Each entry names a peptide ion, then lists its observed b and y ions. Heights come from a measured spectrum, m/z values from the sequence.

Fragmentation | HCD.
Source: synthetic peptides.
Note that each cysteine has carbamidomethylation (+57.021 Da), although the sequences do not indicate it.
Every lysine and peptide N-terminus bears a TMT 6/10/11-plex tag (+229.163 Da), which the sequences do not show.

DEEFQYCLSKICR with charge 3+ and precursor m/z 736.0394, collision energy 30
- 175.119 : 100 "y1"
- 603.282 : 100 "b3"
- 878.409 : 100 "b5"
- 1016.500 : 100 "b12 2+"

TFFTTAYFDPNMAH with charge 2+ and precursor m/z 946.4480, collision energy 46
- 156.077 : 100 "y1"
- 227.114 : 21 "y2"
- 331.218 : 41 "b1"
- 358.154 : 4 "y3"
- 472.197 : 1 "y4"
- 478.286 : 41 "b2"
- 569.250 : 2 "y5"
- 625.355 : 28 "b3"
- 726.402 : 19 "b4"
- 827.450 : 19 "b5"
- 898.487 : 13 "b6"
- 1061.551 : 3 "b7"
- 1323.646 : 1 "b9"

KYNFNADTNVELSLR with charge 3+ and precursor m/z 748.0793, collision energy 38
- 175.119 : 89 "y1"
- 288.203 : 12 "y2"
- 294.218 : 22 "b1 2+"
- 375.235 : 14 "y3"
- 375.749 : 15 "b2 2+"
- 432.771 : 85 "b3 2+"
- 488.319 : 57 "y4"
- 506.305 : 32 "b4 2+"
- 563.326 : 74 "b5 2+"
- 587.428 : 15 "b1"
- 598.845 : 23 "b6 2+"
- 617.362 : 25 "y5"
- 656.359 : 100 "b7 2+"
- 706.882 : 28 "b8 2+"
- 716.430 : 22 "y6"
- 746.873 : 3 "y13 2+"
- 763.904 : 74 "b9 2+"
- 813.438 : 25 "b10 2+"
- 830.473 : 22 "y7"
- 864.534 : 12 "b3"
- 877.959 : 15 "b11 2+"
- 931.521 : 58 "y8"
- 1034.559 : 11 "b14 2+"
- 1046.548 : 23 "y9"
- 1117.585 : 20 "y10"
- 1125.646 : 3 "b5"
- 1231.628 : 14 "y11"
- 1378.696 : 8 "y12"
- 1655.802 : 3 "y14"